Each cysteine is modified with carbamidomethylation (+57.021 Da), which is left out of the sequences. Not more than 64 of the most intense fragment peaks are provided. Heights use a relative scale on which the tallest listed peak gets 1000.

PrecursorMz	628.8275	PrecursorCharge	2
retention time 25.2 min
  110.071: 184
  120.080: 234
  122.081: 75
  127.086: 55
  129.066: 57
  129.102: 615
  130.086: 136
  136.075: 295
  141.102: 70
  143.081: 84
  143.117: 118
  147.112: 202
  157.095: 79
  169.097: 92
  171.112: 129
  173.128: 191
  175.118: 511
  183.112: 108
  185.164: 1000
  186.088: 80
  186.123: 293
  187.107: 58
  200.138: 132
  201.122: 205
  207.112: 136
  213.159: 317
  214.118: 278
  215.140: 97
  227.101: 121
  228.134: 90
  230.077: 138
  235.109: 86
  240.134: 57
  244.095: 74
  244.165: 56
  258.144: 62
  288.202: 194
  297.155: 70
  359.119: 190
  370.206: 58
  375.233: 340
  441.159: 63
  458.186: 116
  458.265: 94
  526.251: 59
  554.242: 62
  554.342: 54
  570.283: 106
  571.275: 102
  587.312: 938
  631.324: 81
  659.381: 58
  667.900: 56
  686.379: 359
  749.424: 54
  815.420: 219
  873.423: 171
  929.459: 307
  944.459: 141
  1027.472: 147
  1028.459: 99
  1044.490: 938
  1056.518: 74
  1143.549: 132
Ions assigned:
mz,ion
175.118,y1 +R
288.202,y2 +L
375.233,y3 +S
587.312,y5 +PD
686.379,y6 +V
815.420,y7 +E
929.459,y8 +N
1044.490,y9 +N[Deamidated]
1143.549,y10 +V
213.159,b2 +IV
571.275,b5 +N[Deamidated]NE
570.283,y5-NH3
1027.472,y9-NH3
554.242,b5-NH3
185.164,a2
173.128,SL-CO internal
183.112,SL-H2O internal
201.122,SL internal
230.077,N[Deamidated]N internal
359.119,N[Deamidated]NE internal
458.186,VN[Deamidated]NE internal
Candidates, best first:
  IVN[Deamidated]NEVPDSLR | 98%
Modifications: deamidation on N3 | Formula: C53H89N15O20 | Calculated monoisotopic mass: 1255.6408 Da | Precursor mass error: -0.3 ppm | Share of listed intensity explained: 56% | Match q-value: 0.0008 | Order not shown by the fragments: P7-D8

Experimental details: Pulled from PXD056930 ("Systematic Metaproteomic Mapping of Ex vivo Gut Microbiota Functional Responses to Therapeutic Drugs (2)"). Sample conditions: organism: human gut metagenome; material: feces (ex vivo cultured gut microbiota). Proteins were cut into peptides with trypsin. Instrument used: Orbitrap Exploris 480. Fragmentation used: HCD.